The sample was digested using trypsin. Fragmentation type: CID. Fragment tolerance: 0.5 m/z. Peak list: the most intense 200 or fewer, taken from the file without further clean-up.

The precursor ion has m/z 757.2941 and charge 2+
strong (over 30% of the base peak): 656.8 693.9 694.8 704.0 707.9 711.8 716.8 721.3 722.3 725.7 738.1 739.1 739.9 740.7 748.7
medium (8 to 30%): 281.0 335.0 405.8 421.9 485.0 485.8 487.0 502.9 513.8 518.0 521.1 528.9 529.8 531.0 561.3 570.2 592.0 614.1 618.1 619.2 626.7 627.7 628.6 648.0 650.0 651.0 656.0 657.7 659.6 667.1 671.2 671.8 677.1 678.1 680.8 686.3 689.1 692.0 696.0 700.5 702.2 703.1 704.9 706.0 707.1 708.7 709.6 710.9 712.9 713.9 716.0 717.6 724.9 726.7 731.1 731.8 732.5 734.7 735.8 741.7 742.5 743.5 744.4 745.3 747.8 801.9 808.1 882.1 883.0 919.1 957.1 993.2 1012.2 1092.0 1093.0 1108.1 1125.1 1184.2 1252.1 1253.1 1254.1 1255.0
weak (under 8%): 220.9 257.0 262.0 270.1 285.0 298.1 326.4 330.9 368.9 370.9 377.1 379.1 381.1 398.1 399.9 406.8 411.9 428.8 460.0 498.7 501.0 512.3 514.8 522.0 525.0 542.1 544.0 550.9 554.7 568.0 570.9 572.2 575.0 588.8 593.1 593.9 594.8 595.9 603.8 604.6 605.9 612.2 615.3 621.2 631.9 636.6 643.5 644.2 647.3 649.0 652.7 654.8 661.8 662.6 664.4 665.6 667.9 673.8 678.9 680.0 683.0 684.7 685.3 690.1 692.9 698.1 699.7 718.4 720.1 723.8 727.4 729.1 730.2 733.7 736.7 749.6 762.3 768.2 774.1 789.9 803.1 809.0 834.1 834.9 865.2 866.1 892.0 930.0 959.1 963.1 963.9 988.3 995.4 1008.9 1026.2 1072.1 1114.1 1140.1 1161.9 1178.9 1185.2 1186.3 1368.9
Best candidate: NFC[Carbamidomethyl]EEQNADAC[Carbamidomethyl]R
Posterior probability: 90%
Modified residues: carbamidomethylation on C3 and carbamidomethylation on C11
Chemical formula: C58H88N20O24S2
Error: +1.0 ppm
Matched intensity: 4%
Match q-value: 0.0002
Measured neutral mass: 1512.574 Da
Order taken from the database: C3-A8, D9-A10, C11-R12
Matched peaks: y2+ at 335.0, y4+ at 521.1, y11++ at 700.5, b2+ at 262.0, precursor-H2O++ at 748.7, y4+ 13C at 522.0